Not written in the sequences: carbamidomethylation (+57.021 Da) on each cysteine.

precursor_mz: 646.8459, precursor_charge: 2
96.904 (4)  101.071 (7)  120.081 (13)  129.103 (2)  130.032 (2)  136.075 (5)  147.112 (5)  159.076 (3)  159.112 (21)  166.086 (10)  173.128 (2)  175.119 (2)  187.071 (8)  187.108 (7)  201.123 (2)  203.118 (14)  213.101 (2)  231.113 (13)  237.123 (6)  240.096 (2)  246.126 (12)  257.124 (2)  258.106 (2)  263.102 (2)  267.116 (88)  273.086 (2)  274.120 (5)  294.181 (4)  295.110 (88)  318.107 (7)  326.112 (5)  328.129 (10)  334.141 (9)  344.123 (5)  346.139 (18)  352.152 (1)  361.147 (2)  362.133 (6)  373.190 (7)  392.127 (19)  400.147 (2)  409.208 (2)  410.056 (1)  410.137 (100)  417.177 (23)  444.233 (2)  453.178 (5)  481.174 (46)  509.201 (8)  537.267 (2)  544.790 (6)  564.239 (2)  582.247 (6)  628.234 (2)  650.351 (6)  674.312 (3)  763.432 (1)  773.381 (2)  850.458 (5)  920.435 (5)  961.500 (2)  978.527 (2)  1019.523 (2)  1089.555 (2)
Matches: {"SVQQSLLQDFK": "very likely"}
Monoisotopic mass: 1291.6772 Da | Precursor error: +0.0 ppm | Explained intensity: 13% | Observed mass: 1291.677 Da | Order not fixed by the main ion series: S1-V2, Q4-S5
Ion assignments: immonium Q (101.071) | immonium F (120.081) | y1-H2O (129.103) | y1 (147.112) | a2 (159.112) | b2 (187.108) | y2 (294.181) | y3 (409.208) | y4 (537.267) | y9-H2O^2 (544.790) | y5 (650.351) | y6 (763.432) | y8-NH3 (961.500) | y8 (978.527) | y9-NH3 (1089.555)

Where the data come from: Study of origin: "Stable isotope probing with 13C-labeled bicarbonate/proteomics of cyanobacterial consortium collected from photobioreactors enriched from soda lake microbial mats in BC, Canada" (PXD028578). Sample from Phormidium sp. OSCR. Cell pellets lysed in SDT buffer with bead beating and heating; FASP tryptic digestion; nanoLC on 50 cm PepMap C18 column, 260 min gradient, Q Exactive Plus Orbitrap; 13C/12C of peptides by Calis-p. Conditions of this sample: material: cell pellet; treatment: 13C-bicarbonate (2% 13C); setting: stirred photobioreactor, 16:8 h light:dark. Digestion: trypsin. Fragmented by HCD.